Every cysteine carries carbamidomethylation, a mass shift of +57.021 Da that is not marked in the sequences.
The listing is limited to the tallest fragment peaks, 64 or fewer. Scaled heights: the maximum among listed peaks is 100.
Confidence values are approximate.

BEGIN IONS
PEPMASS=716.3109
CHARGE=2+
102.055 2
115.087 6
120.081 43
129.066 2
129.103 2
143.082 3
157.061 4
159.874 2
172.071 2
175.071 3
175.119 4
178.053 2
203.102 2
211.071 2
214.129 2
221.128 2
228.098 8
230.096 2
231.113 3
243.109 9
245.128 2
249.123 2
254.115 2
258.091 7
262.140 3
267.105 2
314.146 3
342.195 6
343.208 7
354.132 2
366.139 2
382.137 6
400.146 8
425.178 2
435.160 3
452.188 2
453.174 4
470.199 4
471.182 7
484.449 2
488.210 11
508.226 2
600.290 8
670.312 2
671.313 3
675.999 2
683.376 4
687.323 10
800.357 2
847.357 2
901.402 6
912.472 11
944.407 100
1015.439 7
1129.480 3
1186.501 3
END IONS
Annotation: 175.119 is y1+ +R, 343.208 is y3+ +PA, 600.290 is y5+ +PC, 687.323 is y6+ +S, 847.357 is y7+ +C, 944.407 is y8+ +P, 1015.439 is y9+ +A, 508.226 is y9++, 1129.480 is y10+ +N, 1186.501 is y11+ +G, 175.071 is b2+ +SS, 488.210 is b6+, 157.061 is b2-H2O+, 228.098 is b3-H2O+, 400.146 is b5-NH3+, 470.199 is b6-H2O+, 471.182 is b6-NH3+, 129.066 is internal AG, 172.071 is internal GN, 230.096 is internal PC-CO, 243.109 is internal AGN, 258.091 is internal PC, 314.146 is internal AGNA
Assignment: SSAGNAPCSPCPAR, secure
Chemical formula: C55H90N20O21S2 | Calculated monoisotopic mass: 1430.6031 Da | Mass error: +2.9 ppm | Share of listed intensity explained: 61% | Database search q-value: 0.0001 | Taxon: Homo sapiens

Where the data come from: Organism: Homo sapiens. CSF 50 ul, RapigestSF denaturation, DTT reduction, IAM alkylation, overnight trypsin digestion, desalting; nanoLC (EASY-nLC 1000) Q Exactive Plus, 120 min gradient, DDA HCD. Sample details: material: cerebrospinal fluid. The peptides come from proteins digested with trypsin. These are deconvoluted peaks, so an ion of higher charge, the precursor included, can appear at its 1+ m/z.